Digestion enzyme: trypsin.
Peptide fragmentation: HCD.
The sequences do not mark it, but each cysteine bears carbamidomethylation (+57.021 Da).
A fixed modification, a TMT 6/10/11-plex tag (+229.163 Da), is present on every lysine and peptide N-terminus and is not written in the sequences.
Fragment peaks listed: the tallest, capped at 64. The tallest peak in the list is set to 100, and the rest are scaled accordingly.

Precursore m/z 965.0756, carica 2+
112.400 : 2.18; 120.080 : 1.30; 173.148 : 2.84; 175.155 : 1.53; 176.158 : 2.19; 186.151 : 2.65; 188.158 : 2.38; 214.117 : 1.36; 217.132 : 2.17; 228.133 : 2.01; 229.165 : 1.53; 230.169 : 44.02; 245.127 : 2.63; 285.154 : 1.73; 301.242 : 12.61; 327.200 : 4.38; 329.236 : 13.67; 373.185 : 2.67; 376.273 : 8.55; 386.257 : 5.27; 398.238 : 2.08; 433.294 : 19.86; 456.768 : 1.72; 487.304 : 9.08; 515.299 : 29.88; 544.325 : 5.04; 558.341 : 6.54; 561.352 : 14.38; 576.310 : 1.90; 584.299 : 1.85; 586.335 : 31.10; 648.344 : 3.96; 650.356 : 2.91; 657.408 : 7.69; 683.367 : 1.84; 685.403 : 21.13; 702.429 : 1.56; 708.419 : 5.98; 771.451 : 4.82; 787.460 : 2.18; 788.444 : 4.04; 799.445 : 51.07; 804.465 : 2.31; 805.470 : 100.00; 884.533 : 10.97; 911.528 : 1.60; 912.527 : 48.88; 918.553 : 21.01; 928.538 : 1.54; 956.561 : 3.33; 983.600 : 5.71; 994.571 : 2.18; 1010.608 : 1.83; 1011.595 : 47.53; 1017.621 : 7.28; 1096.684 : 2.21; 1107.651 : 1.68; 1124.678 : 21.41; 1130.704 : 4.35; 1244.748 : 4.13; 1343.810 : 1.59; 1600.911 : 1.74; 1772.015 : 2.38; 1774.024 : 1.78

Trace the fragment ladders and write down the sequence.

Neutral precursor mass: 1928.137 Da, from m/z 965.0756 at charge 2+.

y ions read from the C-terminal end; the starting point is water plus a proton (19.018):
y1 376.273: +357.255 = K(+229.16)
y2 433.294: +57.021 = G
y3 561.352: +128.058 = Q
y4 708.419: +147.067 = F
y5 805.470: +97.051 = P
y6 918.553: +113.083 = L/I
y7 1017.621: +99.068 = V
y8 1130.704: +113.083 = L/I
y9 1244.748: +114.044 = N
y10 1343.810: +99.062 = V
y? 1600.911: +257.101 = tentatively A + W, or C(+57.02) + P, or E + Q, order unknown
Between the last y ion and the whole peptide (MH+): 328.23 = V with the terminal +229.16

Reading the b ions from the N-terminus, with a proton (1.007) as the start:
b1 329.236: +328.229 = V with the terminal +229.16
b2 386.257: +57.021 = G
b3 515.299: +129.042 = E
b4 586.335: +71.036 = A
b5 685.403: +99.068 = V
b6 799.445: +114.042 = N
b7 912.527: +113.082 = L/I
b8 1011.595: +99.068 = V
b9 1124.678: +113.083 = L/I

The peptide matched here is VGEAVNLVIPFQGK; its mass is calculated as 1928.150 Da. Caveat: nothing in these steps tells L from I.

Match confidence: 99%
Fragment assignments: 376.273 is y1, 433.294 is y2, 561.352 is y3, 708.419 is y4, 805.470 is y5, 918.553 is y6, 1017.621 is y7, 1130.704 is y8, 1244.748 is y9, 1343.810 is y10, 1600.911 is y13, 329.236 is b1, 386.257 is b2, 515.299 is b3, 586.335 is b4, 685.403 is b5, 799.445 is b6, 912.527 is b7, 1011.595 is b8, 1124.678 is b9, 544.325 is y3-NH3, 788.444 is y5-NH3, 994.571 is b8-NH3, 1107.651 is b9-NH3, 301.242 is a1, 487.304 is a3, 558.341 is a4, 657.408 is a5, 771.451 is a6, 884.533 is a7, 983.600 is a8, 1096.684 is a9, 956.561 is parent-NH3²⁺, 214.117 is internal-VN, 217.132 is internal-PF-CO, 228.133 is internal-NL, 245.127 is internal-PF, 285.154 is internal-AVN, 327.200 is internal-VNL, 373.185 is internal-PFQ, 398.238 is internal-AVNL, 120.080 is immonium F, 230.169 is whole tag